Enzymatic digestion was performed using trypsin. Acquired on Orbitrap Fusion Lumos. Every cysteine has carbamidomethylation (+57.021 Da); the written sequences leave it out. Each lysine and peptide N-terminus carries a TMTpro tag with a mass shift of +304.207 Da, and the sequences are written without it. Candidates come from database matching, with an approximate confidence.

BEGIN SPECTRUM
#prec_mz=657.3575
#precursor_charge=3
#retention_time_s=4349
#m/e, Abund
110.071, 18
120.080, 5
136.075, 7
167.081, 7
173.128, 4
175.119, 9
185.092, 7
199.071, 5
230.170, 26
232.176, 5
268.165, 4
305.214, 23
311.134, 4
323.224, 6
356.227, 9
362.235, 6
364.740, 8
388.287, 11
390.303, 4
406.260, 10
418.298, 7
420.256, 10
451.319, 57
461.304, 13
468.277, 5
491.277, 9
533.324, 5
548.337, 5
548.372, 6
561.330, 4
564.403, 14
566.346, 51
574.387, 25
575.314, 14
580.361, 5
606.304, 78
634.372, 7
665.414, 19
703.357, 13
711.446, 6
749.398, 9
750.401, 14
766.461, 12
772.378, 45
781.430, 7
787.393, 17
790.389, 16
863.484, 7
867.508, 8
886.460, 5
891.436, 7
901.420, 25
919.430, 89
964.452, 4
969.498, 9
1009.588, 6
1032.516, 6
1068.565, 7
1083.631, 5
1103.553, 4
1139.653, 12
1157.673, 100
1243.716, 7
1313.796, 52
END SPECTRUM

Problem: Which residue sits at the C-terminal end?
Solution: K = lysine.

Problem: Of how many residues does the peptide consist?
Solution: It contains 13 residues.

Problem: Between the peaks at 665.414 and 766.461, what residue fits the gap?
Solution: The residue mass of threonine (T) is 101.048, which matches the gap of 101.047.

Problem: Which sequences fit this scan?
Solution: GEDPSELATTVDK [99%]

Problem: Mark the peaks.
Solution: internal PS-18 167.081; internal PS 185.092; cleaved tag 305.214; b1 362.235; y1 451.319; b2 491.277; y2-18 548.337; y2 566.346; b3 606.304; y3 665.414; b4 703.357; y4 766.461; b5-18 772.378; b5 790.389; y5 867.508; a6 891.436; b6-18 901.420; b6 919.430; b7 1032.516; b8 1103.553

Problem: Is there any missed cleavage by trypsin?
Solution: None were missed.